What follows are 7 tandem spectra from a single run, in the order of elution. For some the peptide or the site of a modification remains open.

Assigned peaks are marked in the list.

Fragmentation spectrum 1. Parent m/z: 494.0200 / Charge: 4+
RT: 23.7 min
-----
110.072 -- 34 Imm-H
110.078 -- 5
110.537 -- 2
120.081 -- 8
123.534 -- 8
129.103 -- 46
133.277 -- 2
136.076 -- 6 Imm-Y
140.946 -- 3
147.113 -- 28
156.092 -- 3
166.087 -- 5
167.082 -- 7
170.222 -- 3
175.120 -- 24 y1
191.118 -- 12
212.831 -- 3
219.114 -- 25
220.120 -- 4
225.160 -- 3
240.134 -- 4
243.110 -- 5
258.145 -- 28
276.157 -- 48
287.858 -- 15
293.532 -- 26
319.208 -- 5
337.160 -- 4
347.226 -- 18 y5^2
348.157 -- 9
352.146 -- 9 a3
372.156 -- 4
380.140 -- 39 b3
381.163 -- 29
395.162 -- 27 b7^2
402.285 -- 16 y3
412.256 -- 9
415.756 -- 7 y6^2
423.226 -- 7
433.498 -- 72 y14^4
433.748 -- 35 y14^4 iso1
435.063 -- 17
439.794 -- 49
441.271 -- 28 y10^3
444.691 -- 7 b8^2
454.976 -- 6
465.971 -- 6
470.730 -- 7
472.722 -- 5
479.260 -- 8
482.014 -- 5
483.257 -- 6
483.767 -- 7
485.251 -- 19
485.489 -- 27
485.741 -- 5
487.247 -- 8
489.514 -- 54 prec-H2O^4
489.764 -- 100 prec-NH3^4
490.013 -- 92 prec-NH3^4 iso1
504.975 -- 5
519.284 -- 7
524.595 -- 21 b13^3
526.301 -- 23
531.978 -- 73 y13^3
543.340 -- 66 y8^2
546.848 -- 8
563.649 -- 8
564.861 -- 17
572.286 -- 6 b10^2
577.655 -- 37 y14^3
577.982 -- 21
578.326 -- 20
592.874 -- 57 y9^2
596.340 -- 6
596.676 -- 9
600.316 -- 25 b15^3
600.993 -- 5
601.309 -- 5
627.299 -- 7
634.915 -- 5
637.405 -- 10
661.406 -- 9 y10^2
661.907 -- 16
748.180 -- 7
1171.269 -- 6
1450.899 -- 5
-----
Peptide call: (-17.03)-QMHNGTHVVRHYKVKR
Confidence in the match: 90%

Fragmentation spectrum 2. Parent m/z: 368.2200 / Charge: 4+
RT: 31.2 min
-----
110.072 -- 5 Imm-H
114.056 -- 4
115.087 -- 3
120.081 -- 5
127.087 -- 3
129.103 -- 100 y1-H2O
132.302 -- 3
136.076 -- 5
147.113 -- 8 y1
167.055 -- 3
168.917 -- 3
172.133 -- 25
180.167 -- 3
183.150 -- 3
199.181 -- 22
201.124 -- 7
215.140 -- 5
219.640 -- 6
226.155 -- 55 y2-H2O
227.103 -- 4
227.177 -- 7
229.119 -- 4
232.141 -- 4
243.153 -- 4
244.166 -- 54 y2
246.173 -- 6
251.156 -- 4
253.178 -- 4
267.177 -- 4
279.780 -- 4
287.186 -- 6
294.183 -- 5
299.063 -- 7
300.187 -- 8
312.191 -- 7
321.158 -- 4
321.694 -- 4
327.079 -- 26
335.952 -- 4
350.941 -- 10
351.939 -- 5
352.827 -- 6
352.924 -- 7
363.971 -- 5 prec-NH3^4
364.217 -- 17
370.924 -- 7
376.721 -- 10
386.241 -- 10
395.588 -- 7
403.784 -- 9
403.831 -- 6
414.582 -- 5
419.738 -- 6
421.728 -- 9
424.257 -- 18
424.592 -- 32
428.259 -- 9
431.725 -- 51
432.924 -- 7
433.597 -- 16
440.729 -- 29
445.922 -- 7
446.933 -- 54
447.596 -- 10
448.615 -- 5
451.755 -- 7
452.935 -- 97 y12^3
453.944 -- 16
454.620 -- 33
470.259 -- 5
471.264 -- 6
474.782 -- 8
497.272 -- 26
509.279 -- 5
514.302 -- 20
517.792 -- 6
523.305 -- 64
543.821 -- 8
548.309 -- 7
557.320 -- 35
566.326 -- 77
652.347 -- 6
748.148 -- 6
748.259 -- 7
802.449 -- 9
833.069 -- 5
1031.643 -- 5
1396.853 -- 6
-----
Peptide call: LHSSPPVVRPRPK
Confidence in the match: 80%

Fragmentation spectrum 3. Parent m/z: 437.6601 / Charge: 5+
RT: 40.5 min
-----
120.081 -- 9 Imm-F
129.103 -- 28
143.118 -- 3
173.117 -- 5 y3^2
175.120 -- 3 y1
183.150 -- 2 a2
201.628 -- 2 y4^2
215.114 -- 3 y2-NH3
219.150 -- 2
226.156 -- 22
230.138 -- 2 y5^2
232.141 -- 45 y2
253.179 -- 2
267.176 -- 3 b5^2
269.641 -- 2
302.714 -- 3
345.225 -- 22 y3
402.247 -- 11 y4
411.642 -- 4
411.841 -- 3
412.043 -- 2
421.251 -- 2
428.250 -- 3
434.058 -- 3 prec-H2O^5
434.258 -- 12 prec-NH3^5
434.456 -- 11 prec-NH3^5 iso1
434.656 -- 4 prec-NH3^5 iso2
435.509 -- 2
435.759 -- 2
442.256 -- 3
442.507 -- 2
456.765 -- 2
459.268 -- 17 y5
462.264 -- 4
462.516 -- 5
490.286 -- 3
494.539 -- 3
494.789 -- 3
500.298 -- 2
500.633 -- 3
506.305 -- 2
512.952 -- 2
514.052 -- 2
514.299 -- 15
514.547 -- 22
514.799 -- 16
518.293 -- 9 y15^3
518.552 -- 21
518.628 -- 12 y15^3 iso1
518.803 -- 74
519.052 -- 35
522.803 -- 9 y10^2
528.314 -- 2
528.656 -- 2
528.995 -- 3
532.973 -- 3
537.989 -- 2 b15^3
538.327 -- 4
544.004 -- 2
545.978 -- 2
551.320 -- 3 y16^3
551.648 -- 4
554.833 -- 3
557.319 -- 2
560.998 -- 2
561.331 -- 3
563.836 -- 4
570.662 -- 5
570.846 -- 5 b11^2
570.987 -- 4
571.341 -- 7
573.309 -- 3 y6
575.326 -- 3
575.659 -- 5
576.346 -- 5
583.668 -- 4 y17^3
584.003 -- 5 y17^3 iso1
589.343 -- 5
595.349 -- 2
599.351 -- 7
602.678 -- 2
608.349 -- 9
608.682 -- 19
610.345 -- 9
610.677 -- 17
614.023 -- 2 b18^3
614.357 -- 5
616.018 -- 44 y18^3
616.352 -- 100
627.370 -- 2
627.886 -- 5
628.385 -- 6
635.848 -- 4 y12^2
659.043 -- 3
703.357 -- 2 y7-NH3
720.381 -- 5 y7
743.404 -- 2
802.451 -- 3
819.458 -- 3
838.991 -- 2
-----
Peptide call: LPKPPVGPKPEPKVFNGGLGR
Confidence in the match: 99%

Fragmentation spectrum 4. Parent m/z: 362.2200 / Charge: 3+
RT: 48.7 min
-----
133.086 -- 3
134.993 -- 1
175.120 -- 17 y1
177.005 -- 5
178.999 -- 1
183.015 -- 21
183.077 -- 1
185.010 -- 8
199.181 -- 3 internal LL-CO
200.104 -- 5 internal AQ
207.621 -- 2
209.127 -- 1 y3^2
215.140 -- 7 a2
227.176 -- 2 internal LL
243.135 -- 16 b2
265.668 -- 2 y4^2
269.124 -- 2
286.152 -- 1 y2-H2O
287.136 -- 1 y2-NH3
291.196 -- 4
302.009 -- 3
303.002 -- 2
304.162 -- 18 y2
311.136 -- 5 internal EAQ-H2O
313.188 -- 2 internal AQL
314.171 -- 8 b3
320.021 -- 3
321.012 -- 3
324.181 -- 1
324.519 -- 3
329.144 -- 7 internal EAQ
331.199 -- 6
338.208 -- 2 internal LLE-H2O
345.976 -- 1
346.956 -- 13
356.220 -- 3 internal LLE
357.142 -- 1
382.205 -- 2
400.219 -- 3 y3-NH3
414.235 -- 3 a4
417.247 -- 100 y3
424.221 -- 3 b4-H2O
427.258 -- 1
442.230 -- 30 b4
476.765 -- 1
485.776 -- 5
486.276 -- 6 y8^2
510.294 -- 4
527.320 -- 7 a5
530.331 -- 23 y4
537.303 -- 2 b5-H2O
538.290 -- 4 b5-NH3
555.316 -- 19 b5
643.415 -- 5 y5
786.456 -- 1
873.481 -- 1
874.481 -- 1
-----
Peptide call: LEAQLLLER
Confidence in the match: 90%

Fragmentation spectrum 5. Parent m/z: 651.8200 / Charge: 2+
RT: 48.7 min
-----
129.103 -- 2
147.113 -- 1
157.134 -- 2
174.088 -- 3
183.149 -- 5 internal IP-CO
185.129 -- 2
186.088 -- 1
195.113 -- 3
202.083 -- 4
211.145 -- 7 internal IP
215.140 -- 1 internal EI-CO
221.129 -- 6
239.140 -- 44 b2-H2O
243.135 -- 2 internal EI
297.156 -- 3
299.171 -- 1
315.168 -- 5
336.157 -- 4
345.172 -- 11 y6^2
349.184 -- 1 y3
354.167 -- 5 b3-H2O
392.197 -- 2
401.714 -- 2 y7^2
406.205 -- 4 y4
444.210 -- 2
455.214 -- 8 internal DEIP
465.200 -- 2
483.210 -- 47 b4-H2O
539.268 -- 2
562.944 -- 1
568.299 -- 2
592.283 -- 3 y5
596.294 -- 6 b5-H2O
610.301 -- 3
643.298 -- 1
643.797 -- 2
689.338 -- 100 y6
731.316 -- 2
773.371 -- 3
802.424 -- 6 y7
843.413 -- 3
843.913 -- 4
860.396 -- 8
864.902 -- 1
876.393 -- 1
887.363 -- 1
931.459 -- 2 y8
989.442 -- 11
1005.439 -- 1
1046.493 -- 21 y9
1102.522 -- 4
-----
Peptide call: (+42.01)-LTDEIPWGSSR
Confidence in the match: 99%

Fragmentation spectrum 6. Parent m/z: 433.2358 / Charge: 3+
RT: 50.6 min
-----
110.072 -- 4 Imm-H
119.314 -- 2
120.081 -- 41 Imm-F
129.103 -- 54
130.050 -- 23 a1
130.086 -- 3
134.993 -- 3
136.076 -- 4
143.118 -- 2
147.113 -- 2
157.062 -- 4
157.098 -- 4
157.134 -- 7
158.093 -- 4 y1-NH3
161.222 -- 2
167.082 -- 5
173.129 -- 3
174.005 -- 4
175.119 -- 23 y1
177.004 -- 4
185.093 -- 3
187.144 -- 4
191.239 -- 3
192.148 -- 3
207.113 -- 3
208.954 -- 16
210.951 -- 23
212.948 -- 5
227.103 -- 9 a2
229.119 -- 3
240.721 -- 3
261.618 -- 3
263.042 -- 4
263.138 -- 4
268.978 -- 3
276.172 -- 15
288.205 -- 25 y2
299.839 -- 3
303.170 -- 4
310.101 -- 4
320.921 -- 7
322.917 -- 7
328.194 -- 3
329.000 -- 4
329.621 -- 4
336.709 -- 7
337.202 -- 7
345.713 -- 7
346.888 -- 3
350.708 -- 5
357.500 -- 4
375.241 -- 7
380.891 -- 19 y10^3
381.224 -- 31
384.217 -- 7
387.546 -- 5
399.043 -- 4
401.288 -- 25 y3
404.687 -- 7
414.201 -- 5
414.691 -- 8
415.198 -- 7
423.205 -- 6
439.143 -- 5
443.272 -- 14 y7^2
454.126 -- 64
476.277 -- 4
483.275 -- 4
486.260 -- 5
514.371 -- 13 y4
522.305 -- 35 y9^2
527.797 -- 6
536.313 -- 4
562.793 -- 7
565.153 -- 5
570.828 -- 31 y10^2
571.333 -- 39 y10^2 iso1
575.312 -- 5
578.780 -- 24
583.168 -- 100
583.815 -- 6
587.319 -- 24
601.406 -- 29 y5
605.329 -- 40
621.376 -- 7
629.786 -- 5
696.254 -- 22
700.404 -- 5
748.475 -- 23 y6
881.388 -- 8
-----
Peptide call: (+42.01)-DPGTHFSLILR
Confidence in the match: 99%

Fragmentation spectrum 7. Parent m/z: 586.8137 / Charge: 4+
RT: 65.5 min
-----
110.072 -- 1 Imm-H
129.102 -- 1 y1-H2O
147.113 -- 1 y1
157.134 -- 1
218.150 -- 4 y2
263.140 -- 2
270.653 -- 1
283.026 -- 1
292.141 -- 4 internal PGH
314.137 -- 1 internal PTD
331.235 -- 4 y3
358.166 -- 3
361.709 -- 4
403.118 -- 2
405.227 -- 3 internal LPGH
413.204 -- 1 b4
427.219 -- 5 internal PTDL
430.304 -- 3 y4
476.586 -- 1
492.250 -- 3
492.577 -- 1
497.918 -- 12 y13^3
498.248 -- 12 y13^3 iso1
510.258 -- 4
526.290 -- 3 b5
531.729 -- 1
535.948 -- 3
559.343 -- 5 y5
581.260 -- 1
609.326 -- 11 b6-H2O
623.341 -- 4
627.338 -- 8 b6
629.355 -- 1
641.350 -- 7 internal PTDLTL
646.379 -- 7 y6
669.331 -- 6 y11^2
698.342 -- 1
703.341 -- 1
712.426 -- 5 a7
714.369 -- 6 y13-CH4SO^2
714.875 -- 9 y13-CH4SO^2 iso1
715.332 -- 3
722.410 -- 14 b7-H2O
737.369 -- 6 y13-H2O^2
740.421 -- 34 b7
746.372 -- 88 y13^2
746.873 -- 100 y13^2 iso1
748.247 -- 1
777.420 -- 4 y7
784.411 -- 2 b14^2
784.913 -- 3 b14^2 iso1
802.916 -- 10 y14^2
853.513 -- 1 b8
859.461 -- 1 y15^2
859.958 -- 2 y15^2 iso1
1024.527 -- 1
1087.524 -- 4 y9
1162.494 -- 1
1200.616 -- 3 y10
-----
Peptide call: VPTDLTLLPGHLYM(+15.99)MSEVLAK
Confidence in the match: 98%

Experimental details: The sample is from Homo sapiens. Protease used: trypsin. Peptides were fragmented with HCD.